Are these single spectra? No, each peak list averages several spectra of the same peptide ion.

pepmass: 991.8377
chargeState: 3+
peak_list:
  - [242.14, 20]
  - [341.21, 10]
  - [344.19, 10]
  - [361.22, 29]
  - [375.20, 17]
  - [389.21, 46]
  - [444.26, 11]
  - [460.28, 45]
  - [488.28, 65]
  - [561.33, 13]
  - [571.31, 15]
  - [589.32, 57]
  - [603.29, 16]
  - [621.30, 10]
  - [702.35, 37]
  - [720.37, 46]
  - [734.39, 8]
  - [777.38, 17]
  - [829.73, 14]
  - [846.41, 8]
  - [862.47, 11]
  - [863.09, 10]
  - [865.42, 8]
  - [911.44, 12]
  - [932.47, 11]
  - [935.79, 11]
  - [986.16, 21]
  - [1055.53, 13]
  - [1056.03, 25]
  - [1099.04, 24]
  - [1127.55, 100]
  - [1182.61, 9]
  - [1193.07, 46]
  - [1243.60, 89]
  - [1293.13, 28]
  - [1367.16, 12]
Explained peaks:
mz,ion
932.47,y8
1182.61,y10
734.39,y13^2
1055.53,y19^2
1099.04,y20^2
1127.55,y21^2
1193.07,y22^2
1243.60,y23^2
1293.13,y24^2
911.44,y25^3
242.14,b3
389.21,b4
488.28,b5
589.32,b6
720.37,b7
777.38,b8
571.31,b6-18
702.35,b7-18
846.41,b9-18
361.22,a4
460.28,a5
561.33,a6
986.16,p-17^3
341.21,int ILN
1056.03,y19^2 13C
Peptide: GLAFVTMGSEEEALAALTHLNSTILNDR - strong
Modifications: none; Share of listed intensity explained: 86%; Cleavages seen: 10 of 27; Stretches of unproven order: G1-A3, E10-A15, A16-T18, H19-L20, N21-R28

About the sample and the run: The analysed material came from Zea mays. Fragment ions were generated by CID.